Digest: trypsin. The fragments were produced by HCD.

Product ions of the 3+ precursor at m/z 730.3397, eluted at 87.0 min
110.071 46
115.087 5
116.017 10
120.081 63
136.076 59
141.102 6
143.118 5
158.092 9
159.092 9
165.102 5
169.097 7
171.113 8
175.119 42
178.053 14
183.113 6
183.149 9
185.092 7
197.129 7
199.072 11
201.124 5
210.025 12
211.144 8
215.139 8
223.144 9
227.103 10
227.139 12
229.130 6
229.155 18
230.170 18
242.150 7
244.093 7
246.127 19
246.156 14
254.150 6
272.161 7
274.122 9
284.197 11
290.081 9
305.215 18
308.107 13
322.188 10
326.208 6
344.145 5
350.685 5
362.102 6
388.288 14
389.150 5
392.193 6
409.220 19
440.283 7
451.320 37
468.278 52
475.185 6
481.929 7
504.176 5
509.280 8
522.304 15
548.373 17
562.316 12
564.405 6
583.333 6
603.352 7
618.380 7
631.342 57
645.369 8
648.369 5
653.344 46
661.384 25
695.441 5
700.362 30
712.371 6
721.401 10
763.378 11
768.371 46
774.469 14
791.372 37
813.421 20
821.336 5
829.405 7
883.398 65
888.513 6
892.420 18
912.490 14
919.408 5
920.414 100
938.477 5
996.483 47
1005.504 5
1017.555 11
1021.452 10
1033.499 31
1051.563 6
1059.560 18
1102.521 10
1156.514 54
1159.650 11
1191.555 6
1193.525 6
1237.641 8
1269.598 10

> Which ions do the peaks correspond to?
136.076 [imm Y] | 158.092 [y1-NH3] | 175.119 [y1] | 229.130 [y2-NH3] | 246.127 [internal LC[Carbamidomethyl]-CO] | 246.156 [y2] | 274.122 [internal LC[Carbamidomethyl]] | 290.081 [internal C[Carbamidomethyl]E] | 305.215 [tag ion] | 344.145 [internal LDD] | 362.102 [internal DDM] | 389.150 [internal C[Carbamidomethyl]LD] | 392.193 [y3-NH3] | 409.220 [y3] | 440.283 [a1] | 468.278 [b1] | 475.185 [internal LDDM] | 504.176 [internal C[Carbamidomethyl]LDD] | 522.304 [y4] | 603.352 [a2] | 631.342 [b2] | 653.344 [y5] | 763.378 [a3] | 768.371 [y6] | 791.372 [b3] | 883.398 [y7] | 892.420 [a4] | 920.414 [b4] | 996.483 [y8] | 1005.504 [a5] | 1033.499 [b5] | 1156.514 [y9] | 1193.525 [b6] | 1269.598 [y10]

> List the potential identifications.
1. [TMTpro]-YYC[Carbamidomethyl]ELC[Carbamidomethyl]LDDMLYAR: 99%

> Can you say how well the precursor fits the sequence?
The calculated value is m/z 730.3394, and the resulting error is +0.4 ppm.